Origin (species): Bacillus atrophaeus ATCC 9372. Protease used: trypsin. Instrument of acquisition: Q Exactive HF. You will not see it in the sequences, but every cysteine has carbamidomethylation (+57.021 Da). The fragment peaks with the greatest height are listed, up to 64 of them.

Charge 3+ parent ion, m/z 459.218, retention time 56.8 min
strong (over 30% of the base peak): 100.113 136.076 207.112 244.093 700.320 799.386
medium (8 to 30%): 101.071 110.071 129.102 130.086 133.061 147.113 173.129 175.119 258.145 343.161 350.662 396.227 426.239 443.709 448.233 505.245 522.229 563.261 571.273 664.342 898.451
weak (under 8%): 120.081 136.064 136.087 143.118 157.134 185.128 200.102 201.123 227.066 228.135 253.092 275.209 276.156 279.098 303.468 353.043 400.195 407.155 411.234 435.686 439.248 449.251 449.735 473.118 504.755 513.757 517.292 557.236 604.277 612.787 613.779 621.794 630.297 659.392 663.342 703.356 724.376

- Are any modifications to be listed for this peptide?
  No reportable modification.

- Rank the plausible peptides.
  AYDQVVHDICR (99%)

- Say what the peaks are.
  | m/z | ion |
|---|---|
| 136.076 | immonium Y |
| 207.112 | a2+ |
| 700.320 | y5+ |
| 244.093 | int. DQ |
| 799.386 | y6+ |
| 350.662 | y5++ |
| 563.261 | y4+ |
| 343.161 | int. DQV |
| 110.071 | immonium H |
| 898.451 | y7+ |
| 448.233 | y3+ |
| 505.245 | y8-NH3++ |
| 571.273 | y9++ |
| 101.071 | immonium Q |
| 175.119 | y1+ |
| 400.195 | y6++ |
| 449.735 | y7++ |
| 504.755 | y8-H2O++ |
| 279.098 | int. YD |
| 513.757 | y8++ |
| 407.155 | int. YDQ |
| 253.092 | int. HD |
| 228.135 | int. QV |